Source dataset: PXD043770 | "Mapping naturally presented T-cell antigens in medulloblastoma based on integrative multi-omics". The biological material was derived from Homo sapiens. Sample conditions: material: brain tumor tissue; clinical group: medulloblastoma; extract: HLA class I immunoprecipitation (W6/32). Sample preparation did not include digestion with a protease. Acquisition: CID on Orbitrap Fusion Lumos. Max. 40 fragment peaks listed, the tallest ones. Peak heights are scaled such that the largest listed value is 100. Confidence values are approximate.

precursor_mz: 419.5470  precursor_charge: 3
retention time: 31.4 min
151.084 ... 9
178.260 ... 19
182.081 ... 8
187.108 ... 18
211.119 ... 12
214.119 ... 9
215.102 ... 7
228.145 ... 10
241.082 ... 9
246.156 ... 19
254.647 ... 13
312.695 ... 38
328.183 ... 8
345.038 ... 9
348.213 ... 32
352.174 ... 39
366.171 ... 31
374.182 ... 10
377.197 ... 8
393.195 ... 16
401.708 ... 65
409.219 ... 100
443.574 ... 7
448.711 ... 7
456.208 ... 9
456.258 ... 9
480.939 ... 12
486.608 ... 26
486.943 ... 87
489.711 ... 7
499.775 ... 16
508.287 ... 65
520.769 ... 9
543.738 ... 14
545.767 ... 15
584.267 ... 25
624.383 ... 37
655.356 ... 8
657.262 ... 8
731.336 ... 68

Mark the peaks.
  182.081 y1
  228.145 int. AR
  241.082 b2-H2O
  254.647 y4²⁺
  328.183 y5²⁺
  366.171 b6-H2O²⁺
  409.219 y3
  456.208 b4-H2O
  456.258 y7²⁺
  499.775 y8²⁺
  508.287 y4
  584.267 b5-H2O
  655.356 y5
  731.336 b6-H2O

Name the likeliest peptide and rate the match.
EESKQFVARY
P(correct): 0.99